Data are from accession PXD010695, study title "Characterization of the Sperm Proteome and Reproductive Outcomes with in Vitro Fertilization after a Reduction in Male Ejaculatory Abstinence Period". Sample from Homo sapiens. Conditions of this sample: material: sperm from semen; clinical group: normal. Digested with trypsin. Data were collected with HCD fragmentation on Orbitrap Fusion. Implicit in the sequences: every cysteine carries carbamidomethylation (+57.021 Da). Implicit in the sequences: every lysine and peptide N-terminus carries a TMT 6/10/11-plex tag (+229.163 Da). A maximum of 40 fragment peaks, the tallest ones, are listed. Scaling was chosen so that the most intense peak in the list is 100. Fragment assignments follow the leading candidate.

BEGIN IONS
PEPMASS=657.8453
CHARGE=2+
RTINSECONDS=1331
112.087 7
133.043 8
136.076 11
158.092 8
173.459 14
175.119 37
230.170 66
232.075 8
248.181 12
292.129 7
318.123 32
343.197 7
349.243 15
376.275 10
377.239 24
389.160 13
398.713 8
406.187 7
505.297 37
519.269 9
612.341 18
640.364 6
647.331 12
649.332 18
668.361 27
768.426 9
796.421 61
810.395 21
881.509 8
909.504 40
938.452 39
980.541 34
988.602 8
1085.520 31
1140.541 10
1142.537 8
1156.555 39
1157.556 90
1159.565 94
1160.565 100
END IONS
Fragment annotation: 175.119 -> y1 +R; 406.187 -> y3 +AC; 519.269 -> y4 +L; 647.331 -> y5 +Q; 810.395 -> y6 +Y; 938.452 -> y7 +Q; 377.239 -> b1 +F; 505.297 -> b2 +Q; 668.361 -> b3 +Y; 796.421 -> b4 +Q; 909.504 -> b5 +L; 980.541 -> b6 +A; 158.092 -> y1-NH3; 318.123 -> y2-NH3; 389.160 -> y3-NH3; 349.243 -> a1; 640.364 -> a3; 768.426 -> a4; 881.509 -> a5; 649.332 -> precursor-NH3++; 232.075 -> internal AC; 292.129 -> internal QY; 112.087 -> R-NH3 immonium; 133.043 -> C(cam) immonium; 136.076 -> Y immonium; 230.170 -> tag ion
Ranked matches:
* FQYQLACR | 0.99
Modifications: only the fixed ones
Formula: C56[13C]4H92N15[15N]O15S
Calculated mass: 1313.6753 Da
Intensity explained: 56%
Bonds covered: 7 of 7
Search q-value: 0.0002
From protein: Transmembrane protein 209 (TMEM209, Q96SK2)
Location: 289-296
Organism: Homo sapiens
Residues the ladder does not order: none